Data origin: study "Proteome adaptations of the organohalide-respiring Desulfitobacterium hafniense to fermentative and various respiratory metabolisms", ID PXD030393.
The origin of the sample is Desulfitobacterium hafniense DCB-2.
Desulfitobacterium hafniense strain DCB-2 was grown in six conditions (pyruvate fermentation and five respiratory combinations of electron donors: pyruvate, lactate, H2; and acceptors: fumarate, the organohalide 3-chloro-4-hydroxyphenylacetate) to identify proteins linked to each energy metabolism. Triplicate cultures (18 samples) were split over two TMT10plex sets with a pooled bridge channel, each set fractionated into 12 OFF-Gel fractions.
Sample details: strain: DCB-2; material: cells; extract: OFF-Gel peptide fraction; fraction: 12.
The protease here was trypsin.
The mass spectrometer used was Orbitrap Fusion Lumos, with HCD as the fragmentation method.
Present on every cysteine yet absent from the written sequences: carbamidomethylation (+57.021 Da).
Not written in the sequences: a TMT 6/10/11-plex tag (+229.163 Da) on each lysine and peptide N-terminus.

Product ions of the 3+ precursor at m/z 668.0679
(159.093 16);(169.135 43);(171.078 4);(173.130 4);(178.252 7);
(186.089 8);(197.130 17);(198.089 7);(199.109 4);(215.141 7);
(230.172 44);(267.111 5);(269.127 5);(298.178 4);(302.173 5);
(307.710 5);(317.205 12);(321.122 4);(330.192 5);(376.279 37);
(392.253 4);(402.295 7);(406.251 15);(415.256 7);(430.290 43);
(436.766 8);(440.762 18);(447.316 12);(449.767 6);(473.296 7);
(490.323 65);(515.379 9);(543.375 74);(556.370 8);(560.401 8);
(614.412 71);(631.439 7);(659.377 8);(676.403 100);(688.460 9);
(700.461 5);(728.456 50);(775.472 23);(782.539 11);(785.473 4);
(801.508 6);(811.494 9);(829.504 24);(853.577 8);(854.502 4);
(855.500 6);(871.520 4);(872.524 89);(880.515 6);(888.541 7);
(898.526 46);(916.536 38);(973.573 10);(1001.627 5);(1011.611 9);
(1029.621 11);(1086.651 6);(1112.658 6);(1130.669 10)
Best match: SLIANTSLTPVWNK
Confidence: very high, 99%
Modified residues: only the fixed ones; Theoretical neutral mass: 2001.1665 Da; Matched intensity: 85%; Protein's organism: Desulfitobacterium hafniense; Precursor neutral mass: 2001.182 Da; Cleavage: one end was not made by the enzyme; Order not shown by the fragments: none
Fragment assignments:
159.093  imm(W)
169.135  internal-PV-CO
186.089  internal-AN
197.130  internal-PV
199.109  internal-TP
215.141  internal-LT
230.172  cleaved tag
298.178  internal-TPV
302.173  internal-TSL
317.205  b1+
330.192  y3-NH3++
376.279  y1+
402.295  a2+
430.290  b2+
436.766  y5++
473.296  y2-NH3+
490.323  y2+
515.379  a3+
543.375  b3+
614.412  b4+
659.377  y3-NH3+
676.403  y3+
700.461  a5+
728.456  b5+
775.472  y4+
801.508  a6+
811.494  b6-H2O+
829.504  b6+
855.500  y5-NH3+
872.524  y5+
888.541  a7+
898.526  b7-H2O+
916.536  b7+
973.573  y6+
1001.627  a8+
1011.611  b8-H2O+
1029.621  b8+
1086.651  y7+
1112.658  b9-H2O+
1130.669  b9+